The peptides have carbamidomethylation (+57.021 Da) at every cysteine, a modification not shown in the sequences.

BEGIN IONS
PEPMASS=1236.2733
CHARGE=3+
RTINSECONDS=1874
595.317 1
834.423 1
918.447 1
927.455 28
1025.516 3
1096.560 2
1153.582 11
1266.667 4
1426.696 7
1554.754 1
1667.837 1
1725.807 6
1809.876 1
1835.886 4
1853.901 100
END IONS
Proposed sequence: unidentified
Observed mass: 3705.798 Da

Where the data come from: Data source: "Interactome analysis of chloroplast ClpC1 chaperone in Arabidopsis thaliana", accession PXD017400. The biological source of the sample is Arabidopsis thaliana. In vivo substrate trapping of the chloroplast chaperone CLPC1 in Arabidopsis thaliana. Rosette leaf extracts from plants expressing STREPII-tagged CLPC1 wild type or a Walker B trap mutant were affinity purified and analysed by gel-slice LC-MS/MS to find enriched interactors. Strep-Tactin XT affinity purification, SDS-PAGE, 6 gel slices per lane, in-gel trypsin digestion, nanoLC C18 100 min gradient, Q Exactive data-dependent MS/MS. Experimental condition: material: rosette leaf, StrepTactin affinity eluate. The proteins were cleaved with trypsin. These spectra were measured on Q Exactive.